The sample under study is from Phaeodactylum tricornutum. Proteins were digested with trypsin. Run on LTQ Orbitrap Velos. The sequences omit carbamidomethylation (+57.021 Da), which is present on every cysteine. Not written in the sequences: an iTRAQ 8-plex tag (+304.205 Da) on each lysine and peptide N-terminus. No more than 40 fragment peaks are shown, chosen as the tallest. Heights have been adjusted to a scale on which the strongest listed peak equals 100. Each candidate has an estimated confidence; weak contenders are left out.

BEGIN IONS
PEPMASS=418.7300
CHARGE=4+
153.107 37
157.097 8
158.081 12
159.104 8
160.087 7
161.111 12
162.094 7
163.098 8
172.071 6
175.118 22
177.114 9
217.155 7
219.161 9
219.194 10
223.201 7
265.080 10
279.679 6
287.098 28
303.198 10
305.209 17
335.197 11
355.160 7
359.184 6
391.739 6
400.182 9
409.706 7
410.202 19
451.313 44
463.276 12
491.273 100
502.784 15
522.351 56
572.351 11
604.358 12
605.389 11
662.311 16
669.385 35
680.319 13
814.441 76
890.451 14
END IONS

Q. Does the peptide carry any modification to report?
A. Yes: oxidation on M8.

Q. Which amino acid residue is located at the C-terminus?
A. Lysine, i.e. K.

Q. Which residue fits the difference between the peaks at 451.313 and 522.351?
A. The observed gap, 71.038, agrees with the residue mass of alanine (A), 71.037.

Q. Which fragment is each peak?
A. 451.313: y1 +K, 522.351: y2 +A, 669.385: y3 +M[+15.9949], 335.197: y3++, 391.739: y4++ +I, 491.273: b2 +DA, 604.358: b3 +L, 890.451: b6 +GND, 605.389: y3-CH4SO, 303.198: y3-CH4SO++, 463.276: a2, 172.071: int(GN), 287.098: int(GND), 400.182: int(LGND), 305.209: whole tag

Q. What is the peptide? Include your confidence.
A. DALGNDIM[+15.9949]AK - 90%

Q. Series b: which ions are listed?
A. b2, b3 and b6.

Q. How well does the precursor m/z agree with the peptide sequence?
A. The computed m/z is 418.7353; the error is therefore -12.8 ppm.

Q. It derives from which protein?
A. Uncharacterized protein (PTTT1_LOCUS8106, A0A8J9X3R4), residues 13 to 22.

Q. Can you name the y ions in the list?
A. y1, y2, y3 and y4.